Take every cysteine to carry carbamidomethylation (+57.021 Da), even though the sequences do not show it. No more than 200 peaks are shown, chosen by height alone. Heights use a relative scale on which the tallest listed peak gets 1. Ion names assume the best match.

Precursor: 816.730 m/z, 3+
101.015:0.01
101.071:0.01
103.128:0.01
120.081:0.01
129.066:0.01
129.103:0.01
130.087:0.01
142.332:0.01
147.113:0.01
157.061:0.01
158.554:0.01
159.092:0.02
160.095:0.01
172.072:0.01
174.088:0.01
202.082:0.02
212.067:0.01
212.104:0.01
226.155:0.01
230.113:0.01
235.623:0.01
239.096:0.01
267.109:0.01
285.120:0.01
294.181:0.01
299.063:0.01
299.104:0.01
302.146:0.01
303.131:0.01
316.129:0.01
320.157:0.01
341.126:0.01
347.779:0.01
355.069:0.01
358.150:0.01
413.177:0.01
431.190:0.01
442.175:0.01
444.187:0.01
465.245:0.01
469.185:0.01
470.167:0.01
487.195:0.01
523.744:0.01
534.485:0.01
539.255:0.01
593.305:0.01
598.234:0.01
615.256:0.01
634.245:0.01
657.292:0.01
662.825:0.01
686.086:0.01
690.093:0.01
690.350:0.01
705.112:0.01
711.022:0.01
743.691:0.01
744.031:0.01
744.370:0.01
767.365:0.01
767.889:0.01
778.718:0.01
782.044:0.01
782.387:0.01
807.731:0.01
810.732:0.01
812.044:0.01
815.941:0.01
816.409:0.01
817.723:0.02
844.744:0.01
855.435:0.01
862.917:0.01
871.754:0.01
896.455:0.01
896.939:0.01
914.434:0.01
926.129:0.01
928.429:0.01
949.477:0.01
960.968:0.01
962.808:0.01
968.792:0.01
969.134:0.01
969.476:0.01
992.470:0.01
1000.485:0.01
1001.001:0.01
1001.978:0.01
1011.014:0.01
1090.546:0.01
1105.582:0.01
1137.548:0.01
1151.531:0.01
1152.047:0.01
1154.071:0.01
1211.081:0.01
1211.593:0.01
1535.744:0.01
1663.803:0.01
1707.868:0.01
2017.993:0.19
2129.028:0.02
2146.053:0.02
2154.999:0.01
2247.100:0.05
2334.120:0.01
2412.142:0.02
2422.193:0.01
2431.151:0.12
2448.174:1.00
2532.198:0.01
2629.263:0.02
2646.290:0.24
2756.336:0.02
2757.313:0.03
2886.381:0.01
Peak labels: 147.113 (y1 +K) | 294.181 (y2 +F) | 465.245 (y4 +GN) | 593.305 (y5 +Q) | 949.477 (y8 +LNE) | 1105.582 (y9 +R) | 767.889 (y13²⁺) | 1663.803 (y14 +E) | 896.455 (y15²⁺ +K) | 960.968 (y16²⁺ +E) | 2017.993 (y17 +P) | 2146.053 (y18 +Q) | 2247.100 (y19 +T) | 2334.120 (y20 +S) | 778.718 (y20³⁺) | 202.082 (b2 +NS) | 303.131 (b3 +T) | 431.190 (b4 +Q) | 992.470 (b17²⁺) | 2154.999 (b19 +GN) | 1151.531 (b20²⁺ +F) | 129.103 (y1-H2O) | 130.087 (y1-NH3) | 2129.028 (y18-NH3) | 285.120 (b3-H2O) | 413.177 (b4-H2O) | 767.365 (b7-H2O) | 174.088 (a2) | 810.732 (parent-H2O³⁺) | 2448.174 (parent) | 101.071 (imm Q) | 120.081 (imm F)
Top candidate: NSTQPEKESNLDRLNEQGNFK, probability 90%
Chemical formula: C101H162N32O39
Monoisotopic mass: 2447.1677 Da
Explained intensity: 67%
Bond coverage: 14 of 20
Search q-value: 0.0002
Protein match: E3 ubiquitin-protein ligase RBBP6 (RBBP6, Q7Z6E9)
Location: 1421-1441
Observed mass: 2447.168 Da

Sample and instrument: The sample is from Homo sapiens. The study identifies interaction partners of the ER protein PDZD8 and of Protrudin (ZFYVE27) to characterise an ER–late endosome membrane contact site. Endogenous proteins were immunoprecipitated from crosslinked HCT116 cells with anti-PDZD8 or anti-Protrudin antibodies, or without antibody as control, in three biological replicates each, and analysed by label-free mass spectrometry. The sample: strain: HCT116; material: cells; treatment: DSP crosslinking; extract: immunoprecipitation, on-bead tryptic digest. enzyme=trypsin. The instrument in this experiment was Q Exactive Plus. The peak lists were processed by MaxQuant, which moves fragments of known charge to their 1+ m/z.